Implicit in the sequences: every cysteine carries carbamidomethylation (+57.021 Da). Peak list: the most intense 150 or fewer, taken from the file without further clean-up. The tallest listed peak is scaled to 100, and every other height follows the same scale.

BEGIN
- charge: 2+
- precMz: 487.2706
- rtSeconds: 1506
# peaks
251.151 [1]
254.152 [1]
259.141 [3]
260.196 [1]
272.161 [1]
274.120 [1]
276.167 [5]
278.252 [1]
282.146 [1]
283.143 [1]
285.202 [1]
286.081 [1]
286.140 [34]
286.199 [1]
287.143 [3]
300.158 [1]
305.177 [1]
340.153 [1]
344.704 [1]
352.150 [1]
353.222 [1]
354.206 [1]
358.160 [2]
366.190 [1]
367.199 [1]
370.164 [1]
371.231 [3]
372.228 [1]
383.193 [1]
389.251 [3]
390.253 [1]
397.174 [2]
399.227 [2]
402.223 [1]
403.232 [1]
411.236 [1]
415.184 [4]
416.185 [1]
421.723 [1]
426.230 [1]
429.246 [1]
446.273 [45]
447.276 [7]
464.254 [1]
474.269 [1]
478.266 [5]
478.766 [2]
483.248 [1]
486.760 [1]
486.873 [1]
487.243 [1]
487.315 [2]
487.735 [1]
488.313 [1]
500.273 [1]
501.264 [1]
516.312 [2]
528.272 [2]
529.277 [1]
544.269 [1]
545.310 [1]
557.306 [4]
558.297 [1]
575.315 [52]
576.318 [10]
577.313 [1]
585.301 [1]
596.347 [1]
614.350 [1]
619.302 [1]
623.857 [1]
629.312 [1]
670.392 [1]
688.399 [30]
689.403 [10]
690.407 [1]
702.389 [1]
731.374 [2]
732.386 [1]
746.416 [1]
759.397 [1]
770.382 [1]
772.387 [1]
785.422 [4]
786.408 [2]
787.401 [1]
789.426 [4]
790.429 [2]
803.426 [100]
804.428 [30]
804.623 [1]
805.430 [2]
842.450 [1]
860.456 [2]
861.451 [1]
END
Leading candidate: GIDLEGLTR
How sure: very strong, 99%
Other candidates: none
Elemental formula: C41H72N12O15; Calculated monoisotopic mass: 972.5240 Da; Error: +2.7 ppm; Share of listed intensity explained: 88%; From protein: Kinase, pfkB family (MXAN_3720, Q1D617); Location: 64-72
Peak identities: int GLT-H2O at 254.152, y2-NH3 at 259.141, int GLT at 272.161, y2 at 276.167, int LEG-H2O at 282.146, b3 at 286.140, b3 13C at 287.143, int LEG at 300.158, int DLE-H2O at 340.153, y6++ at 344.704, int DLE at 358.160, a4 at 371.231, y3-NH3 at 372.228, y3 at 389.251, y3 13C at 390.253, b4 at 399.227, int DLEG at 415.184, int DLEG 13C at 416.185, y4-NH3 at 429.246, y4 at 446.273, y4 13C at 447.276, parent-H2O++ at 478.266, parent-H2O++ 13C at 478.766, a5 at 500.273, b5 at 528.272, b5 13C at 529.277, y5-H2O at 557.306, y5 at 575.315, y5 13C at 576.318, y6-H2O at 670.392, y6 at 688.399, y6 13C at 689.403, y6 13C2 at 690.407, y7-H2O at 785.422, y7 at 803.426, y7 13C at 804.428, y7 13C2 at 805.430

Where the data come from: In terms of species, the sample is from Myxococcus xanthus DK 1622. Experimental condition: strain: DK1622 background; material: cells. Digestion was done with trypsin. Recorded with HCD fragmentation (instrument: Orbitrap Exploris 480).